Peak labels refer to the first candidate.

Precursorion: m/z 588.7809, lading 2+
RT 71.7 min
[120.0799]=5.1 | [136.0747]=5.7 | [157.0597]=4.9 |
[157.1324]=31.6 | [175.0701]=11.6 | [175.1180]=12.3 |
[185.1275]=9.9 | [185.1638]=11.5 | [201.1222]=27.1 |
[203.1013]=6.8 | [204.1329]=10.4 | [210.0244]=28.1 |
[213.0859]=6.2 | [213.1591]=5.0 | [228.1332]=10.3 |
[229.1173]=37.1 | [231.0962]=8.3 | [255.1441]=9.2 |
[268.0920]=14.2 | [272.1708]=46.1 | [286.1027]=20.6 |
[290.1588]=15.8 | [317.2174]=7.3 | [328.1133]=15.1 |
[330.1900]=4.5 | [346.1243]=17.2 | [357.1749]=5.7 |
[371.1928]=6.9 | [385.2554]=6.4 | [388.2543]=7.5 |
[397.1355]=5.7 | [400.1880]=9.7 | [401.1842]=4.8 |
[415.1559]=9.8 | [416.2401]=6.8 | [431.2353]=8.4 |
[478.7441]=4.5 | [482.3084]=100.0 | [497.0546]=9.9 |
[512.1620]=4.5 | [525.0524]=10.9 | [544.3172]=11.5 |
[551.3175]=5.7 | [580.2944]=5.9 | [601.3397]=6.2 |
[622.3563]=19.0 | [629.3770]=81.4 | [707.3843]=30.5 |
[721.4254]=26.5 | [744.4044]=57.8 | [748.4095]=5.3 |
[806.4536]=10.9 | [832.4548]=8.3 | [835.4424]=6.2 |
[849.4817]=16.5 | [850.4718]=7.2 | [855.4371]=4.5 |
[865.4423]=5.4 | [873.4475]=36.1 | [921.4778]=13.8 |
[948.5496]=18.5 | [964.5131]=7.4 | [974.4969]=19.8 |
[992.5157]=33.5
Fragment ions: 120.0799 -> imm(F); 175.0701 -> a2; 175.1180 -> y1; 203.1013 -> int(TE-28); 213.0859 -> int(TE-18); 231.0962 -> int(TE); 255.1441 -> y2-17; 272.1708 -> y2; 286.1027 -> b3-18; 328.1133 -> int(TED-18); 346.1243 -> int(TED); 385.2554 -> y3; 478.7441 -> y8-18^2; 482.3084 -> y4; 629.3770 -> y5; 744.4044 -> y6; 855.4371 -> y7-18; 873.4475 -> y7; 974.4969 -> y8
Suggested sequence: DSTEDFPIPR (99%)
Chemical formula: C51H77N13O19
Theoretical neutral mass: 1175.5459 Da
Precursor mass error: +1.2 ppm
Backbone bonds with an ion: 8 of 9
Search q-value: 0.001
Protein match: Conserved protein (Rv0455c, O53740)
Taxon: Mycobacterium tuberculosis
Measured neutral mass: 1175.547 Da

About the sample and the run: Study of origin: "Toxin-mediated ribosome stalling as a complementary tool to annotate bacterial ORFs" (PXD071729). Taxonomy: Mycobacterium tuberculosis H37Rv. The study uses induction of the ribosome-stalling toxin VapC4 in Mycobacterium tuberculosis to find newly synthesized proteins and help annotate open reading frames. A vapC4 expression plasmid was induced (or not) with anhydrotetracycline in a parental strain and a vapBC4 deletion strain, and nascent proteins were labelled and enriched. enzyme=trypsin. Mass spectrometer used: Orbitrap Eclipse.